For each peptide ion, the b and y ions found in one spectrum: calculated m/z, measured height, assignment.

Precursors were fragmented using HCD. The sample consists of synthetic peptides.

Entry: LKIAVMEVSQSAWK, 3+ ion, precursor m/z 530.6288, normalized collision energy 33
147.113 [0.160] y1
242.186 [0.120] b2
333.192 [0.320] y2
353.680 [0.040] y6++
355.270 [0.050] b3
393.233 [0.040] b7++
403.214 [0.030] y7++
404.229 [0.120] y3
426.307 [0.060] b4
491.261 [0.410] y4
525.376 [0.240] b5
533.255 [0.010] y9++
619.320 [0.190] y5
656.416 [0.150] b6
706.352 [1.000] y6
738.898 [0.030] y13++
785.459 [0.360] b7
805.420 [0.350] y7
884.527 [0.040] b8
934.463 [0.170] y8
1065.503 [0.030] y9

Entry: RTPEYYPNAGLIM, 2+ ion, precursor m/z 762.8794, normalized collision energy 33
150.058 [0.156] y1
258.156 [0.052] b2
263.142 [0.406] y2
405.693 [0.021] b6++
454.219 [0.052] b7++
484.251 [0.104] b4
511.241 [0.156] b8++
546.759 [0.312] b9++
575.270 [0.188] b10++
631.812 [0.031] b11++
647.315 [0.177] b5
715.381 [0.062] y7
810.378 [0.760] b6
878.444 [0.031] y8
1021.474 [0.146] b8
1092.511 [0.083] b9
1149.532 [1.000] b10
1262.616 [0.729] b11
1375.700 [0.021] b12

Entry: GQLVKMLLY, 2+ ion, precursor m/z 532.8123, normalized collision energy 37
182.081 [0.790] y1
186.087 [1.000] b2
295.165 [0.180] y2
299.171 [0.510] b3
398.240 [0.170] b4
408.249 [0.010] y3
526.335 [0.040] b5
657.375 [0.280] b6
667.385 [0.140] y5
766.453 [0.070] y6
770.459 [0.270] b7
879.537 [0.030] y7
883.543 [0.040] b8

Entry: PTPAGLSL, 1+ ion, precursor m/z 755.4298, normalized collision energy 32
199.108 [0.100] b2
219.134 [0.080] y2
296.160 [0.020] b3
367.198 [0.130] b4
389.239 [0.030] y4
424.219 [0.080] b5
460.277 [0.030] y5
537.303 [0.150] b6
557.329 [1.000] y6
624.335 [0.070] b7
658.377 [0.110] y7

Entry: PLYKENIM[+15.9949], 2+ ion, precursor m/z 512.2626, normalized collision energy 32
166.053 [1.000] y1
211.144 [0.330] b2
279.137 [0.160] y2
393.180 [0.060] y3
650.318 [0.130] y5
745.388 [0.150] b6
813.381 [0.610] y6
858.472 [0.120] b7
926.465 [0.270] y7

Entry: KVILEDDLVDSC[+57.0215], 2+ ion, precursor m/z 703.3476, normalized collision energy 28
179.048 [1.000] y1
228.171 [0.030] b2
266.081 [0.690] y2
341.255 [0.110] b3
381.107 [0.270] y3
454.339 [0.090] b4
480.176 [0.050] y4
583.381 [0.080] b5
698.408 [0.050] b6
813.435 [0.110] b7
926.519 [0.220] b8
1025.588 [0.260] b9
1140.615 [0.180] b10
1227.647 [0.060] b11

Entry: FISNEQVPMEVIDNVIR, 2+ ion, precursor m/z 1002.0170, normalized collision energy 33
175.119 [0.040] y1
261.160 [0.050] b2
288.203 [0.020] y2
348.192 [0.020] b3
387.271 [0.010] y3
462.235 [0.020] b4
501.314 [0.150] y4
591.277 [0.060] b5
593.318 [0.020] y10++
616.341 [0.040] y5
719.336 [0.030] b6
729.425 [0.050] y6
818.404 [0.030] b7
828.494 [0.050] y7
957.536 [0.030] y8
1088.577 [0.020] y9
1185.630 [1.000] y10
1284.698 [0.130] y11
1412.757 [0.060] y12
1541.799 [0.020] y13
1742.874 [0.020] y15

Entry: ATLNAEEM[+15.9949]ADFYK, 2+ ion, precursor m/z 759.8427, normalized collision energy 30
147.113 [0.280] y1
173.092 [0.490] b2
286.176 [0.040] b3
310.176 [0.400] y2
400.219 [0.220] b4
457.245 [0.480] y3
471.256 [0.200] b5
572.271 [0.360] y4
617.258 [0.060] y10++
643.309 [0.420] y5
673.800 [0.070] y11++
790.344 [0.450] y6
919.387 [0.860] y7
1048.429 [1.000] y8
1119.466 [0.880] y9
1233.509 [0.920] y10
1346.593 [0.170] y11

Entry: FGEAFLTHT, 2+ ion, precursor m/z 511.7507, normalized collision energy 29
205.097 [0.930] b2
257.124 [0.760] y2
334.140 [0.480] b3
358.172 [0.640] y3
405.177 [0.380] b4
452.222 [0.230] b8++
471.256 [0.410] y4
618.325 [0.670] y5
689.362 [0.910] y6
818.404 [0.570] y7
875.426 [1.000] y8

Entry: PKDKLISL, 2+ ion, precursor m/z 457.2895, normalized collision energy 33
132.102 [0.860] y1
219.134 [1.000] y2
226.155 [0.260] b2
291.684 [0.110] b5++
341.182 [0.110] b3
348.226 [0.230] b6++
391.742 [0.190] b7++
408.763 [0.080] y7++
469.277 [0.200] b4
573.397 [0.060] y5
582.361 [0.470] b5
688.424 [0.370] y6
695.445 [0.480] b6
782.477 [0.140] b7
816.519 [0.450] y7

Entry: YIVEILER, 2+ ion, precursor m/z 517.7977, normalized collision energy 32
175.119 [0.110] y1
277.155 [0.180] b2
304.162 [0.020] y2
376.223 [0.010] b3
417.246 [0.070] y3
505.266 [0.020] b4
530.330 [0.180] y4
659.372 [0.340] y5
758.441 [1.000] y6
871.525 [0.090] y7

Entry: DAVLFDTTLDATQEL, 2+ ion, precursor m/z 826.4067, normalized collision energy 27
132.102 [0.140] y1
187.071 [0.340] b2
261.145 [0.130] y2
286.140 [1.000] b3
389.203 [0.120] y3
399.224 [0.430] b4
490.251 [0.130] y4
546.292 [0.170] b5
561.288 [0.070] y5
661.319 [0.090] b6
676.315 [0.060] y6
762.367 [0.100] b7
789.399 [0.080] y7
863.415 [0.090] b8
890.447 [0.040] y8
976.499 [0.070] b9
991.494 [0.030] y9
1091.526 [0.060] b10
1106.521 [0.030] y10
1162.563 [0.060] b11
1253.590 [0.050] y11
1366.674 [0.040] y12

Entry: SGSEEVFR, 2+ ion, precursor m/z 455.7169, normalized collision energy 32
145.061 [0.430] b2
175.119 [0.330] y1
232.093 [0.130] b3
322.187 [0.370] y2
361.135 [0.020] b4
421.256 [0.520] y3
490.178 [0.010] b5
550.298 [1.000] y4
679.341 [0.530] y5
766.373 [0.530] y6
823.394 [0.280] y7

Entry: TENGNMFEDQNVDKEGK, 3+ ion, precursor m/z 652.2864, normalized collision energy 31
147.113 [0.110] y1
204.134 [0.420] y2
231.098 [1.000] b2
333.177 [0.200] y3
345.140 [0.030] b3
402.162 [0.020] b4
459.238 [0.020] y8++
461.272 [0.280] y4
516.205 [0.020] b5
516.751 [0.110] y9++
576.299 [0.400] y5
581.273 [0.230] y10++
647.245 [0.100] b6
654.807 [0.450] y11++
675.367 [0.220] y6
720.327 [0.300] y12++
777.349 [0.190] y13++
789.410 [0.230] y7
805.859 [0.440] y14++
862.881 [0.940] y15++
917.469 [0.180] y8
927.402 [0.090] y16++
1032.496 [0.340] y9
1161.538 [0.350] y10
1308.607 [0.240] y11
1439.647 [0.040] y12